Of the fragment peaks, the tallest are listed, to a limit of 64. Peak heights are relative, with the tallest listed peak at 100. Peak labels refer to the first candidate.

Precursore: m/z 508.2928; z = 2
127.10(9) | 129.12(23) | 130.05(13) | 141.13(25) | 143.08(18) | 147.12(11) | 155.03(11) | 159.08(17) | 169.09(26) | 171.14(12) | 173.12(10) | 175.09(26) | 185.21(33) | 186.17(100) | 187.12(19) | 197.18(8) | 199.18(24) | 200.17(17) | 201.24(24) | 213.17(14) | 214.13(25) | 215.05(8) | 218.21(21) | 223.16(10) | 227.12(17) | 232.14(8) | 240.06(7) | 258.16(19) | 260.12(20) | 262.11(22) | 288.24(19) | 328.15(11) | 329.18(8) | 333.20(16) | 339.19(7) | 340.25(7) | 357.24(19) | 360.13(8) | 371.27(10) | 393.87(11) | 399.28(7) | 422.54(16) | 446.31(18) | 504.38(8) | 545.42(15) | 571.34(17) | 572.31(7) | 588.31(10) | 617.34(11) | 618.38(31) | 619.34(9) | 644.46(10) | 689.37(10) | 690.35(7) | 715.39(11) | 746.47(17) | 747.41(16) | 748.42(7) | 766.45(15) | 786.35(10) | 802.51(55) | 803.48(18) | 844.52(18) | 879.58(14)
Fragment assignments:
147.12,y1 +K
218.21,y2 +A
333.20,y3 +D
446.31,y4 +L
545.42,y5 +V
644.46,y6 +V
715.39,y7 +A
802.51,y8 +S
214.13,b2 +NV
129.12,y1-H2O
197.18,b2-NH3
186.17,a2
803.48,y8 iso1
Interpretation: NVSAVVLDAK
Certainty: 0.99
Runners-up: none close
Mods: none
Calculated mass: 1014.5710 Da
Precursor mass error: +0.1 ppm
Bond coverage: 8 of 9
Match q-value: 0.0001
Taxon: Mycolicibacterium smegmatis
Order not shown by the fragments: N1-V2

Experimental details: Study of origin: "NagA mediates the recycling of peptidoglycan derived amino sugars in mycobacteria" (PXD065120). Sample source (organism): Mycolicibacterium smegmatis. Sample details: material: whole cells; medium: Middlebrook 7H9; time: mid-exponential phase (OD600 0.8); genotype: wild type. Protease used: trypsin. The measurements were made on Orbitrap Fusion. MS2 resolution: low (0.5 m/z tolerance).